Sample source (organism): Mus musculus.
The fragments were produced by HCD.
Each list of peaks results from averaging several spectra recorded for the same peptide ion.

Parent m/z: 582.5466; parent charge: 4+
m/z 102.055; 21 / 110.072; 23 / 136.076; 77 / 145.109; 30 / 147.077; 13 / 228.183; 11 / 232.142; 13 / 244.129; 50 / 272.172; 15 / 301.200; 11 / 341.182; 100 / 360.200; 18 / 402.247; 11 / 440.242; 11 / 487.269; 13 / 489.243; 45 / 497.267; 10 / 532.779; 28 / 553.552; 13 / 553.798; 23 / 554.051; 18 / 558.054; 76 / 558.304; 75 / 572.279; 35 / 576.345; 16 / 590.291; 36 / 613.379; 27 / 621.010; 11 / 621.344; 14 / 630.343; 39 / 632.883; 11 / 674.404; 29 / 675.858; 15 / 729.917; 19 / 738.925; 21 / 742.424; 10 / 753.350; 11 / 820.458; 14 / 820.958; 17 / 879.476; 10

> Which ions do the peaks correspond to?
147.077 is y1+, 244.129 is y2+, 341.182 is y3+, 613.379 is y4+, 742.424 is y5+, 879.476 is y6+, 440.242 is y6++, 576.345 is y7++, 632.883 is y8++, 232.142 is b1+, 360.200 is b2+, 489.243 is b3+, 590.291 is b4+, 753.350 is b5+, 674.404 is y9-H3PO4++, 738.925 is y10-H3PO4++, 820.458 is y11-H3PO4++, 675.858 is b9-H3PO4++, 558.054 is p-H3PO4++++, 402.247 is internal-EK[iTRAQ4plex], 102.055 is E immonium, 110.072 is H immonium, 136.076 is Y immonium, 145.109 is whole tag, 558.304 is p-H3PO4++++ isotope, 820.958 is y11-H3PO4++ isotope

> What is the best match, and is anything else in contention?
[iTRAQ4plex]-SQETYET[Phospho]LK[iTRAQ4plex]HEK[iTRAQ4plex]PPQ
Chance of being right: 0.99